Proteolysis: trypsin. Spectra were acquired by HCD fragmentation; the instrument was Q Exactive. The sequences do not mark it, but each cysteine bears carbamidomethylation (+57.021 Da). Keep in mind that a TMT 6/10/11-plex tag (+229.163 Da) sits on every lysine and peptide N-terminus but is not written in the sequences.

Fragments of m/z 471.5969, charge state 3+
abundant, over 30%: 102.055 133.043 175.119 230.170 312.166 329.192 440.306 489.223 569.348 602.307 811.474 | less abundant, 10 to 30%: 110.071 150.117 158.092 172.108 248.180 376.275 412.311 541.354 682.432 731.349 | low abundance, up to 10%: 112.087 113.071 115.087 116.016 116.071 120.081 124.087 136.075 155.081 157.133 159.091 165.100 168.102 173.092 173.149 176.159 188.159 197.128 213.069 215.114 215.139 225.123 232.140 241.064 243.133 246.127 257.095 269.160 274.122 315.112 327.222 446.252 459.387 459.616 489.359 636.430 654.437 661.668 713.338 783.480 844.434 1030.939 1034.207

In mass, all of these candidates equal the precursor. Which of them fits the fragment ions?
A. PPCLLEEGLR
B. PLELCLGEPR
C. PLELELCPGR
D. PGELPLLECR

Candidate C, PLELELCPGR.

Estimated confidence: very strong, 99%
Ion assignments: 102.055: imm E | 112.087: imm R-NH3 | 133.043: imm C(cam) | 155.081: int. PG | 158.092: y1-NH3 | 165.100: y3(2+) | 175.119: y1 | 215.114: y2-NH3 | 215.139: int. LE-CO | 225.123: int. LE-H2O | 230.170: tag ion | 232.140: y2 | 243.133: int. LE | 246.127: int. LC-CO | 274.122: int. LC | 312.166: y3-NH3 | 315.112: int. CPG | 327.222: b1 | 329.192: y3 | 412.311: a2 | 440.306: b2 | 489.223: y4 | 541.354: a3 | 569.348: b3 | 602.307: y5 | 654.437: a4 | 682.432: b4 | 713.338: y6-H2O | 731.349: y6 | 783.480: a5 | 811.474: b5 | 844.434: y7